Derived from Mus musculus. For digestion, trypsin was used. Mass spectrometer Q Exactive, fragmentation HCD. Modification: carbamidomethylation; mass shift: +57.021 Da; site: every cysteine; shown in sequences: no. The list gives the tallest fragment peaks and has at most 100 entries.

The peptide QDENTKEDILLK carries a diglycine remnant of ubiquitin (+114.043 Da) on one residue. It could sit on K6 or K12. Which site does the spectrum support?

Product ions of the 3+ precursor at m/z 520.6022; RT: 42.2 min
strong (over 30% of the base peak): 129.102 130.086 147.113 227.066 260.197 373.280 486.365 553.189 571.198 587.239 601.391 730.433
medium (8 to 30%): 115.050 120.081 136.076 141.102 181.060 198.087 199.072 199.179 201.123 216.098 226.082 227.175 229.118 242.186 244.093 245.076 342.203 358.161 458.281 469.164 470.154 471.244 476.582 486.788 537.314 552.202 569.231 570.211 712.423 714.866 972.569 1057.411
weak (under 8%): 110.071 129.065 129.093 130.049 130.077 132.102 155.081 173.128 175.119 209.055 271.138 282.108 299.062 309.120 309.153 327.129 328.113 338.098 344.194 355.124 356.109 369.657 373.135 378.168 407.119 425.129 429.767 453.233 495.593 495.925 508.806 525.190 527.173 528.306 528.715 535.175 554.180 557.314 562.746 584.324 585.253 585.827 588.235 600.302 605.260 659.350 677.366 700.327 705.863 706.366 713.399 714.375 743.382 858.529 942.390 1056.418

Modification site K6, peptide QDENTK[GG]EDILLK. Agreement with y1 at 147.113, y2 at 260.197 and y6 at 730.433 is found for K6 but not for K12.

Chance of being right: 99%
Peak identities:
730.433: y6
147.113: y1
260.197: y2
129.102: y1-H2O
601.391: y5
130.086: y1-NH3
373.280: y3
486.365: y4
571.198: b5-NH3
227.066: b2-NH3
358.161: internal-EDI
226.082: b2-H2O
471.244: internal-EDIL
570.211: b5-H2O
712.423: y6-H2O
469.164: b4-H2O
245.076: internal-DE
342.203: internal-DIL
244.093: b2
199.179: internal-IL-CO
972.569: y7
229.118: internal-DI
486.788: y7^2
201.123: internal-DI-CO
227.175: internal-IL
216.098: a2
537.314: y8^2
242.186: y2-H2O
470.154: b4-NH3
1057.411: b8-NH3
356.109: b3-NH3
528.306: y8-H2O^2
355.124: b3-H2O
373.135: b3
600.302: internal-K[GG]EDI
585.827: y9-NH3^2
344.194: internal-TK[GG]
528.715: b8-H2O^2
1056.418: b8-H2O
585.253: b9-H2O^2